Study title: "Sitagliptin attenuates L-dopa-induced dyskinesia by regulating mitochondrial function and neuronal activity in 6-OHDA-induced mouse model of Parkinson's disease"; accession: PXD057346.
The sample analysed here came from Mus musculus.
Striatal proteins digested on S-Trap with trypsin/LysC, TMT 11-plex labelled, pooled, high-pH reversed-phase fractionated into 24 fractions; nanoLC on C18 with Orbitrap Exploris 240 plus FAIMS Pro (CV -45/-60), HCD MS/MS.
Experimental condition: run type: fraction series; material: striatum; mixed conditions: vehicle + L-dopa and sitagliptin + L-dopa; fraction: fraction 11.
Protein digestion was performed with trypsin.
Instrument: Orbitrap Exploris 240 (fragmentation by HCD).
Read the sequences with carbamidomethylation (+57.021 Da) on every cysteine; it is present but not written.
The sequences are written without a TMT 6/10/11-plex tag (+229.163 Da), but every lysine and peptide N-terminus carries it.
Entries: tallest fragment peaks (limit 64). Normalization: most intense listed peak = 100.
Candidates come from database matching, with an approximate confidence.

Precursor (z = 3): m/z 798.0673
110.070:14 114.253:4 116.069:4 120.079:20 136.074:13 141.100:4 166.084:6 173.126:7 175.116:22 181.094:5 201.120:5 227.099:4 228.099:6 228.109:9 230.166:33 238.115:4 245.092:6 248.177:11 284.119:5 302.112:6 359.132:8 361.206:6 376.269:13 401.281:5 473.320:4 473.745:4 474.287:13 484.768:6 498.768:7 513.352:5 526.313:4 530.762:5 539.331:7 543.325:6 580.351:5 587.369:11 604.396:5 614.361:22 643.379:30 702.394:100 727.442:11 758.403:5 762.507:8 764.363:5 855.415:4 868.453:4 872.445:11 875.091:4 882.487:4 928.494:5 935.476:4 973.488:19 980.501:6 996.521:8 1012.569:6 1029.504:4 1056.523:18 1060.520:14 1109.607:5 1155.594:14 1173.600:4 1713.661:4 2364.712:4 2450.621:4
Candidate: MLLDPM(+15.99)GGIVM(+15.99)TNDGNAILR
How sure: 0.99
Mods: oxidation on M6 and oxidation on M11
Molecular formula: C98[13C]4H175N26[15N]O32S3
Calculated mass: 2391.2163 Da
Error: -15.1 ppm
Bond coverage: 12 of 19
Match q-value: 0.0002
Protein match: T-complex protein 1 subunit gamma (Cct3, P80318)
Position in protein: 49-68
Annotated peaks: 175.116 is y1+, 230.166 is tag ion, 245.092 is internal PM(+15.99), 302.112 is internal PM(+15.99)G, 359.132 is internal PM(+15.99)GG, 361.206 is b1+, 401.281 is y3+, 474.287 is b2+, 587.369 is b3+, 643.379 is y6+, 702.394 is b4+, 758.403 is y7+, 855.415 is y8-NH3+, 872.445 is y8+, 882.487 is b6-CH4SO+, 973.488 is y9+, 996.521 is b8-CH4SO+, 1056.523 is y10-CH4SO+, 1060.520 is b8+, 1109.607 is b9-CH4SO+, 1155.594 is b9-H2O+, 1173.600 is b9+